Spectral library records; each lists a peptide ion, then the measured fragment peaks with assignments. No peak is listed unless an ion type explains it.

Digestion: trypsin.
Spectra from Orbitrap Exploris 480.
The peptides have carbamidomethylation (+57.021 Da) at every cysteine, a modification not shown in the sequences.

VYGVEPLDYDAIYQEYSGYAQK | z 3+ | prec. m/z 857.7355
{129.102, 384} "y(1)-H2O";
{130.086, 134} "y(1)-NH3";
{136.076, 1000} "imm. Y";
{147.113, 285} "y(1)";
{235.145, 114} "a(2)";
{258.145, 146} "y(2)-NH3";
{263.140, 117} "b(2)";
{286.140, 103} "internal GVE";
{292.129, 131} "internal GYA";
{300.156, 157} "internal DAI";
{326.170, 167} "internal VEP";
{346.209, 106} "y(3)";
{548.270, 104} "b(5)";
{566.294, 136} "y(5)";
{604.261, 183} "internal PLDYD";
{653.328, 324} "y(6)";
{816.385, 321} "y(7)";
{945.432, 386} "y(8)";
{1056.467, 176} "y(9)-NH3";
{1073.498, 132} "y(9)";
{1222.564, 223} "b(11)";
{1236.551, 235} "y(10)"
Est. probability: 99%

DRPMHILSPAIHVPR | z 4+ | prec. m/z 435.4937
{110.071, 686} "imm. H";
{141.102, 51} "internal PA-CO";
{169.097, 89} "internal PA";
{173.128, 119} "internal LS-CO";
{175.119, 221} "y(1)";
{201.123, 80} "internal LS";
{237.135, 51} "internal HV";
{256.129, 89} "internal SPA";
{272.172, 290} "y(2)";
{311.195, 62} "y(5) 2+";
{371.240, 385} "y(3)";
{472.233, 94} "a(4)";
{500.228, 328} "b(4)";
{508.299, 846} "y(4)";
{609.292, 515} "a(5)";
{621.383, 154} "y(5)";
{637.287, 1000} "b(5)";
{692.418, 85} "y(6)";
{750.372, 252} "b(6)";
{789.471, 773} "y(7)";
{863.455, 122} "b(7)";
{876.503, 430} "y(8)";
{932.474, 345} "b(8)-H2O";
{950.480, 337} "b(8)";
{1029.530, 131} "b(9)-H2O";
{1047.541, 65} "b(9)";
{1118.582, 393} "b(10)"
Est. probability: 99%